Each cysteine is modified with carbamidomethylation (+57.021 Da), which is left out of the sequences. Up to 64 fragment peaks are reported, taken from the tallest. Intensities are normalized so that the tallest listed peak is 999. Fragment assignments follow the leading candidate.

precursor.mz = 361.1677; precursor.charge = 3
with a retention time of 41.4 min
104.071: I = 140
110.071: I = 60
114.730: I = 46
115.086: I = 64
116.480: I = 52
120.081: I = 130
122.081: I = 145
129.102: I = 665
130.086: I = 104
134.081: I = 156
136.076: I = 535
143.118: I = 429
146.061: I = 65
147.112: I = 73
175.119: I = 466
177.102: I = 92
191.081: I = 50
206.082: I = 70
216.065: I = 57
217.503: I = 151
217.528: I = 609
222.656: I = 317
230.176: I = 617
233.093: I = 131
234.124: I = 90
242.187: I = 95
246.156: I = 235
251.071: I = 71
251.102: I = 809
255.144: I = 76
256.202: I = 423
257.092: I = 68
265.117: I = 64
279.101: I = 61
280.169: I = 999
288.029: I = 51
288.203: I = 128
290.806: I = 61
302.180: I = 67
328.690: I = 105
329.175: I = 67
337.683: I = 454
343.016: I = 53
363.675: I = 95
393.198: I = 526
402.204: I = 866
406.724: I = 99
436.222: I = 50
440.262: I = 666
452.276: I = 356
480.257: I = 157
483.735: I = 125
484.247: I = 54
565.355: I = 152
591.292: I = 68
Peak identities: 175.12: y1 +R | 288.20: y2 +L | 222.66: y3++ +R | 280.17: y4++ +D | 337.68: y5++ +D | 402.20: y6++ +E | 483.74: y7++ +Y | 279.10: b2 +DY | 393.20: y6-H2O++ | 251.10: a2 | 136.08: Imm-Y
Matches: {"DYEDDRLR": 0.99}
Elemental formula: C44H68N14O18
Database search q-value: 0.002
Source protein: Matrin-3 (MATR3, P43243)
Residues: 218-225
Organism: Homo sapiens
Measured neutral mass: 1080.481 Da
Stretches of unproven order: none

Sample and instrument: Derived from Homo sapiens. The proteins underwent trypsin digestion. The measurements used Q Exactive HF as the mass spectrometer and HCD for fragmentation.